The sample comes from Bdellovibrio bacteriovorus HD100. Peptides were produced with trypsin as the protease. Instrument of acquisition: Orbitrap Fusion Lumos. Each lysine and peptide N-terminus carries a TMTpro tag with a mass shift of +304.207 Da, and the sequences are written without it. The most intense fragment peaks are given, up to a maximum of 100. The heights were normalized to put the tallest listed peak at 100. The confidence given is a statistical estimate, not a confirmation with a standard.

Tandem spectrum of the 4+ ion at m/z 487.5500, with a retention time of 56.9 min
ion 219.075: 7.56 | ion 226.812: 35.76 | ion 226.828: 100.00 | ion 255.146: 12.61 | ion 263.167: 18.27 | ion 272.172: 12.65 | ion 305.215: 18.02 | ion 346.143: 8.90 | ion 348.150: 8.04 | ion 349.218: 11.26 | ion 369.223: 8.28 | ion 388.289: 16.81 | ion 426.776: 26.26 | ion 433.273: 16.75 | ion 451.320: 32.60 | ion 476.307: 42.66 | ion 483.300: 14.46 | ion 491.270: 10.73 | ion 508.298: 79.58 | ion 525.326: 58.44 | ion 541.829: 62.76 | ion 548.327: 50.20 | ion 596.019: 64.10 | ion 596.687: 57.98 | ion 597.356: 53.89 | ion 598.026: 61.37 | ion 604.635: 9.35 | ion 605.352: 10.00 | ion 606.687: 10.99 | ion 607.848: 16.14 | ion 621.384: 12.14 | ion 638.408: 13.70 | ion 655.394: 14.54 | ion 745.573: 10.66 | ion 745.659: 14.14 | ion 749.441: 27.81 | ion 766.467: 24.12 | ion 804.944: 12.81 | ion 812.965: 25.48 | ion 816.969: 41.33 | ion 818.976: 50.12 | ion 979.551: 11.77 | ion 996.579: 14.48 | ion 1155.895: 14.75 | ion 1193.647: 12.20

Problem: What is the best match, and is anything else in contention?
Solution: KDVMVQIPRPR
Estimated confidence: almost certain, 99%
Next best: nothing close

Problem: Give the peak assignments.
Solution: 272.172 is y2; 525.326 is y4; 263.167 is y4++; 638.408 is y5; 766.467 is y6; 433.273 is y7++; 996.579 is y8; 548.327 is y9++; 426.776 is b2++; 476.307 is b3++; 541.829 is b4++; 655.394 is b6++; 255.146 is y2-NH3; 508.298 is y4-NH3; 621.384 is y5-NH3; 749.441 is y6-NH3; 979.551 is y8-NH3; 1193.647 is y10-NH3; 346.143 is internal-DVM; 305.215 is cleaved tag